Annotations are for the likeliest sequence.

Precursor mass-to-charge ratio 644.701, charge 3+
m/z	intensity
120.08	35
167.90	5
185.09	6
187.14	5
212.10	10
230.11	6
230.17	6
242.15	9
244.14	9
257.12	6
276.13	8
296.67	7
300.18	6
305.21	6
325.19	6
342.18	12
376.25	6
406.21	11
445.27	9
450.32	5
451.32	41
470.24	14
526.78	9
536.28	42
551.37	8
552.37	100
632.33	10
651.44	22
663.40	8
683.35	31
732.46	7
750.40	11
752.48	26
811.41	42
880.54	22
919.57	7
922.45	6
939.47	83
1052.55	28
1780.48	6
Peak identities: y1 = 451.32; y2 = 552.37; y3 = 651.44; y4 = 752.48; y5 = 880.54; b1 = 376.25; b2 = 536.28; b3 = 683.35; b4 = 811.41; b5 = 939.47; b6 = 1052.55; b5-NH3 = 922.45; internal QT-H2O = 212.10; internal QT = 230.11; internal QI = 242.15; internal QQ = 257.12; internal FQ = 276.13; immonium F = 120.08; intact tag = 305.21
Match: [TMTpro]-AC[Carbamidomethyl]FQQIQTVTK[TMTpro]
Posterior probability: 99%
Other candidates: nothing close
PTMs: a TMTpro tag on the N-terminus, carbamidomethylation on C2 and a TMTpro tag on K11
Molecular formula: C73[13C]14H144N18[15N]4O24S
Bond coverage: 10 of 10
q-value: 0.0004
Source protein: Excitatory amino acid transporter 2 (Slc1a2, P43006)
Species: Mus musculus
Precursor neutral mass: 1931.081 Da

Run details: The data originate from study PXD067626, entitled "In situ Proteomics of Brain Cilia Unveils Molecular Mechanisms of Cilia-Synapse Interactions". The sample was obtained from Mus musculus. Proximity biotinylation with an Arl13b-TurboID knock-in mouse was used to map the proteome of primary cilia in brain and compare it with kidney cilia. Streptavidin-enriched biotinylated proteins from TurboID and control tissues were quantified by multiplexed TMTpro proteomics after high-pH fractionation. Conditions of this sample: extract: streptavidin-enriched biotinylated proteins; fraction: fraction 9. The proteins underwent trypsin digestion. The data were collected using HCD fragmentation.